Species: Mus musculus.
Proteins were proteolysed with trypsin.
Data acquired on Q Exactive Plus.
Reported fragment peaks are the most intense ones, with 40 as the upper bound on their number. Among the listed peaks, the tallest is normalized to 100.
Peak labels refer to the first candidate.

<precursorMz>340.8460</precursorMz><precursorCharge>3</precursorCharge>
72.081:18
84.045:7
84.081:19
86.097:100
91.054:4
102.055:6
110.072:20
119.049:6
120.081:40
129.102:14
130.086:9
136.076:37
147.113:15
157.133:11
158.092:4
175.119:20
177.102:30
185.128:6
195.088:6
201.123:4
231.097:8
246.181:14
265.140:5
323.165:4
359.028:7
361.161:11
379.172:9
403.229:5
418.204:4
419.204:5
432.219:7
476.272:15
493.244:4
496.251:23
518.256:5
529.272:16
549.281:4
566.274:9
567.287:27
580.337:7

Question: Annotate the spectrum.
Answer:
* 175.119 = y1
* 432.219 = y3
* 529.272 = y4
* 265.140 = y4++
* 195.088 = b2
* 379.172 = b4
* 158.092 = y1-NH3
* 361.161 = b4-H2O
* 84.045 = E-H2O immonium
* 86.097 = L/I immonium
* 102.055 = E immonium
* 110.072 = H immonium

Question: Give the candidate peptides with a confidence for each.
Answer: HGPSLPQER (secure)

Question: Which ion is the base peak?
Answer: The peak at m/z 86.097 is the ion L/I immonium, which here means the immonium ion of leucine or isoleucine.